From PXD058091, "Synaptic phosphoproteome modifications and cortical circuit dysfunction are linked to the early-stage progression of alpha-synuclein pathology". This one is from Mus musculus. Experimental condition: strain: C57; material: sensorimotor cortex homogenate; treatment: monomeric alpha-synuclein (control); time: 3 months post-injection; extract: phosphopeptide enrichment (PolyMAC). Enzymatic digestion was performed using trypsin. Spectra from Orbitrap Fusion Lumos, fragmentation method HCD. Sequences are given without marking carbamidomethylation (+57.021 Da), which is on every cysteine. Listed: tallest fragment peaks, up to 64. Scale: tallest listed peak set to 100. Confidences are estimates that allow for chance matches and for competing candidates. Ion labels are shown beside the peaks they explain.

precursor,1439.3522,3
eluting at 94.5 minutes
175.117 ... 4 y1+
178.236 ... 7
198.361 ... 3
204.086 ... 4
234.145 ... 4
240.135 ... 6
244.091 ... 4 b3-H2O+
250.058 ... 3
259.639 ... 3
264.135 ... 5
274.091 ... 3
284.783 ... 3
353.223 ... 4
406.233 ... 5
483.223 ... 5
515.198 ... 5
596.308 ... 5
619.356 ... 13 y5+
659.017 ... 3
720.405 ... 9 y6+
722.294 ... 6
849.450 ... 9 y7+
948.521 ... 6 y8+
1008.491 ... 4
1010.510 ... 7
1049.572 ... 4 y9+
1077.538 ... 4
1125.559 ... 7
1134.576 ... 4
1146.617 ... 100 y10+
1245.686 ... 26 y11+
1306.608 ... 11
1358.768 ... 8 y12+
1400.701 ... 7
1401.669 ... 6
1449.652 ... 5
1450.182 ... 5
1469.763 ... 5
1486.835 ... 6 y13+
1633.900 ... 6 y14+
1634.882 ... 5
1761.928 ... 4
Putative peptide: SSSMDQKTPEANSRASSPCQEFEQFQIVPTVETPYLAR (90%)
Chemical formula: C184H287N51O65S2
Matched intensity: 57%
Bonds covered: 11 of 37
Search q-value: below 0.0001
Protein's organism: Mus musculus
Neutral mass: 4315.035 Da
Order not shown by the fragments: S1-Q24, P34-A37